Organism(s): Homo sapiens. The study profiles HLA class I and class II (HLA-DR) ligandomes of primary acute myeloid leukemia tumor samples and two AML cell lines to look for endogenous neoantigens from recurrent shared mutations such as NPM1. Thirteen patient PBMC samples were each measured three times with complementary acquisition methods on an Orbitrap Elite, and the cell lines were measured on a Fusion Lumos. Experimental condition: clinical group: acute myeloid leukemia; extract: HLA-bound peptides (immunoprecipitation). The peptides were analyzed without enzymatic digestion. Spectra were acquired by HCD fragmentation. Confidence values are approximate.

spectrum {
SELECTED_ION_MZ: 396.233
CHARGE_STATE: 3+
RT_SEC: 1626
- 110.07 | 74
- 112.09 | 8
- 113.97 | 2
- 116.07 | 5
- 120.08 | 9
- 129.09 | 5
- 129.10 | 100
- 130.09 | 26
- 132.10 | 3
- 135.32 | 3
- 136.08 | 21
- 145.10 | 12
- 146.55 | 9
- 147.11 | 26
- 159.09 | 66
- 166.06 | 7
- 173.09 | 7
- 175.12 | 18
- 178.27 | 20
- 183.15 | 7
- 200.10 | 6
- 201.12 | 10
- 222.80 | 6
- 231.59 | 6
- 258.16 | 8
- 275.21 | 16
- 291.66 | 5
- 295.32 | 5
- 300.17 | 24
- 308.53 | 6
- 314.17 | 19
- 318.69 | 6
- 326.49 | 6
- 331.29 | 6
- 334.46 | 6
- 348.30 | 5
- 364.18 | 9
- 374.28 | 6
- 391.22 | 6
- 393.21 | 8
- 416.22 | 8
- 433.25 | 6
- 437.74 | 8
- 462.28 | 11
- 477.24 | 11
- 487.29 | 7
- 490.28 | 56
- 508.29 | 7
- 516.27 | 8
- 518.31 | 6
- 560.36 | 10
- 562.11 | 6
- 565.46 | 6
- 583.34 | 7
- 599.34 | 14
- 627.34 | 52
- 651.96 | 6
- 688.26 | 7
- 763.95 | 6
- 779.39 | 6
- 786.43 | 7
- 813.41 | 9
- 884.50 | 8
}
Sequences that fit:
1. RIYGHWVKK | 50%
2. RLYGHWVKK | 50%
Fragment annotation, assuming the first:
147.11,y1
275.21,y2
374.28,y3
560.36,y4
433.25,b3
490.28,b4
627.34,b5
314.17,b5++
813.41,b6
129.10,y1-H2O
130.09,y1-NH3
462.28,a4
599.34,a5
110.07,imm. H
112.09,imm. R-NH3
136.08,imm. Y
159.09,imm. W